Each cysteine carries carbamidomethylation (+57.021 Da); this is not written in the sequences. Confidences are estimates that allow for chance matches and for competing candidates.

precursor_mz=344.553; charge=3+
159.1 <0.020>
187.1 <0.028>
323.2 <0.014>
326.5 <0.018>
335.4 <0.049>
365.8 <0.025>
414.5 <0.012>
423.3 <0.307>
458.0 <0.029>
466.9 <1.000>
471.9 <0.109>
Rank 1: VSDK[Label:13C(6)15N(2)]INVIK[Label:13C(6)15N(2)]
Est. probability: 0.85
Alternatives: n/a
Monoisotopic mass: 1030.6357 Da
Matched intensity: 86%
Cleavages seen: 3 of 8
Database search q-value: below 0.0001
Source protein: Phosphoglycerate kinase (pgk, A6QF82)
Residues: 203-211
Species: Staphylococcus aureus
Neutral mass: 1030.637 Da
Order not shown by the fragments: K4-K9
Labelled peaks: 466.9 y8^2+ | 423.3 y7^2+ | 458.0 y8-18^2+ | 187.1 b2 | 365.8 y6^2+

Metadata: The origin of the sample is Staphylococcus aureus subsp. aureus str. Newman. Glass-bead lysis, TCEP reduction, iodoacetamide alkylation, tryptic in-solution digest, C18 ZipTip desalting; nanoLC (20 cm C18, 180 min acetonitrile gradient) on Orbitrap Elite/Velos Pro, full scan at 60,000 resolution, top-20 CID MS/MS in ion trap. Digestion: trypsin. Precursor fragmentation: CID. MS2 resolution: low (0.5 m/z tolerance).